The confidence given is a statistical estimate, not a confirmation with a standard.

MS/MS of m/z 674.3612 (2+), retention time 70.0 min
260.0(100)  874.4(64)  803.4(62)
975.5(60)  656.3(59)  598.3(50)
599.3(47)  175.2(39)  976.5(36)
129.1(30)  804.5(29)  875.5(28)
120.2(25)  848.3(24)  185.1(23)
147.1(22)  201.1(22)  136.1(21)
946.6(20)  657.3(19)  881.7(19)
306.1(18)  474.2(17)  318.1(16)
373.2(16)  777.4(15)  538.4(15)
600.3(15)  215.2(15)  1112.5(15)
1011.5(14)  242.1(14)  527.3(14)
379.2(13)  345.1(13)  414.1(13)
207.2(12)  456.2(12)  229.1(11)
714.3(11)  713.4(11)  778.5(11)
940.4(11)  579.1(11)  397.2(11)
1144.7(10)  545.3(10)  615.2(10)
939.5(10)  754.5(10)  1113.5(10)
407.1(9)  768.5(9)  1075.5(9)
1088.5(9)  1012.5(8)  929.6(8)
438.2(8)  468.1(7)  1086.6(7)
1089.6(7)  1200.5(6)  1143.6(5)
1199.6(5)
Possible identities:
* SGDLTAFGPELLK - very strong, 99%
PTMs: none
Formula: C61H98N14O20
Calculated monoisotopic mass: 1346.7082 Da
Explained intensity: 50%
Bonds covered: 7 of 12
Observed mass: 1346.708 Da
Residues the ladder does not order: S1-D3, G8-E10
What each peak is: 120.2 = immonium F | 129.1 = y1-18 | 147.1 = y1 | 242.1 = b3-18 | 260.0 = b3 | 345.1 = a4 | 373.2 = y3 | 438.2 = y8^2 | 456.2 = b5-18 | 474.2 = b5 | 527.3 = b6-18 | 545.3 = b6 | 656.3 = y6 | 657.3 = y6 isotope | 803.4 = y7 | 804.5 = y7 isotope | 874.4 = y8 | 875.5 = y8 isotope | 975.5 = y9 | 976.5 = y9 isotope | 1088.5 = b11 or y10

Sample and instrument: Digested with trypsin. Instrument used: Orbitrap Fusion. Fragmentation used: HCD. Fragment tolerance: 0.5 m/z.